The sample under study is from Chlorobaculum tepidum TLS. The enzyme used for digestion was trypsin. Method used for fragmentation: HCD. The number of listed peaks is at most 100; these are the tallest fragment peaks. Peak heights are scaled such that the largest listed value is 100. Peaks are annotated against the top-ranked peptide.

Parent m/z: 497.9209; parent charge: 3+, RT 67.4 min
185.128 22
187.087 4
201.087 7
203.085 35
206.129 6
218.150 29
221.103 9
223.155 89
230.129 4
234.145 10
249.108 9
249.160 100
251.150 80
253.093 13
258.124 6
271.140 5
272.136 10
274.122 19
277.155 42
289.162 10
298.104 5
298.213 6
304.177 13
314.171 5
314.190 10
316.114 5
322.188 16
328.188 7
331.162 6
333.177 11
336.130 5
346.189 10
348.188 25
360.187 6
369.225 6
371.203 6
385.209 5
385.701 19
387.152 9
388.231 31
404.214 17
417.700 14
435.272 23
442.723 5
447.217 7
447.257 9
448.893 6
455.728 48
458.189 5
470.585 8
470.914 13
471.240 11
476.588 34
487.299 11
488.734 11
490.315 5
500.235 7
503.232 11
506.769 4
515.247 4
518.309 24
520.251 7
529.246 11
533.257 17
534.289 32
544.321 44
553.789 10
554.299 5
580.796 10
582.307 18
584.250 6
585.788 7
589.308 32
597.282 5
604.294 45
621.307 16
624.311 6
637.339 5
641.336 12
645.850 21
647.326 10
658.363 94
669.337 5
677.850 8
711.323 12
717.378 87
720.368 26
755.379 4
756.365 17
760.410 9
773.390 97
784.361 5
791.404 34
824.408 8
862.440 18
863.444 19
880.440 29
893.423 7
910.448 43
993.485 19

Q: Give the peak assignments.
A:
* 289.162 = y2
* 388.231 = y3
* 487.299 = y4
* 544.321 = y5
* 658.363 = y6
* 773.390 = y7
* 910.448 = y8
* 455.728 = y8²⁺
* 529.246 = y9²⁺
* 585.788 = y10²⁺
* 621.307 = y11²⁺
* 677.850 = y12²⁺
* 251.150 = b2
* 322.188 = b3
* 435.272 = b4
* 582.307 = b5
* 360.187 = b6²⁺
* 417.700 = b7²⁺
* 503.232 = b9²⁺
* 272.136 = y2-NH3
* 371.203 = y3-NH3
* 641.336 = y6-NH3
* 755.379 = y7-H2O
* 756.365 = y7-NH3
* 893.423 = y8-NH3
* 447.217 = y8-NH3²⁺
* 993.485 = y9-CH4SO
* 553.789 = y10-CH4SO²⁺
* 589.308 = y11-CH4SO²⁺
* 645.850 = y12-CH4SO²⁺
* 669.337 = y12-NH3²⁺
* 304.177 = b3-H2O
* 518.309 = b5-CH4SO
* 223.155 = a2
* 476.588 = precursor-CH4SO³⁺
* 185.128 = internal LA
* 253.093 = internal HD
* 271.140 = internal NGV
* 298.213 = internal LAL

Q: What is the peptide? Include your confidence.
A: HLALM[Oxidation]HDNGVVNR (99%)
Likely co-fragmented peptide: MAAWSVNSK [z=2] - b2 203.085, y2 234.145, b3 274.122, y3 348.188, y4 447.257, y5 534.289, y6 720.368, y7 791.404, y8 862.440